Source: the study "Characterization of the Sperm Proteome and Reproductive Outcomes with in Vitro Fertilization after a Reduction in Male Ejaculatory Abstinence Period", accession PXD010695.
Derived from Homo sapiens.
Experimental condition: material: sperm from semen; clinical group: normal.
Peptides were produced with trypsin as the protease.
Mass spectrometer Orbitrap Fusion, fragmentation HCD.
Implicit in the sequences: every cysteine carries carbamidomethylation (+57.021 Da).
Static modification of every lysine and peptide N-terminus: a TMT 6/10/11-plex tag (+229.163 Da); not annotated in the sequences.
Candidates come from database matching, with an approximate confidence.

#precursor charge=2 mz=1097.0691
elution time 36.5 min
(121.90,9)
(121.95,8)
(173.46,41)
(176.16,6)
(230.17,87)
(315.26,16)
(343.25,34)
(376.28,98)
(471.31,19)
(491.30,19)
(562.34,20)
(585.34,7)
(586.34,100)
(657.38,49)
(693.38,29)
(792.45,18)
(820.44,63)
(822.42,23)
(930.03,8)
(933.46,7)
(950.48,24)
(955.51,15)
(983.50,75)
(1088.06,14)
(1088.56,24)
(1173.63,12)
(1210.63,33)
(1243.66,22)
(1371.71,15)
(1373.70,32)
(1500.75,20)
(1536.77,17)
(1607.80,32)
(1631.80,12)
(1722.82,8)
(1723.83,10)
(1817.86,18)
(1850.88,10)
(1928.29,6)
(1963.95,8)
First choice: LQDAYYIFQEMADK
Match probability: 99%
Calculated monoisotopic mass: 2192.1229 Da
Matched intensity: 90%
Backbone bonds with an ion: 12 of 13
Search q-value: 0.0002
Fragment ions: whole tag 230.17, a1 315.26, b1 343.25, y1 376.28, b2 471.31, y2 491.30, y3 562.34, b3 586.34, b4 657.38, y4 693.38, a5 792.45, b5 820.44, y5 822.42, y6-NH3 933.46, y6 950.48, a6 955.51, b6 983.50, prec-H2O++ 1088.06, prec-NH3++ 1088.56, y8 1210.63, b8 1243.66, b9 1371.71, y9 1373.70, b10 1500.75, y10 1536.77, y11 1607.80, b11 1631.80, y12 1722.82, y12 isotope 1723.83, b13 1817.86, y13 1850.88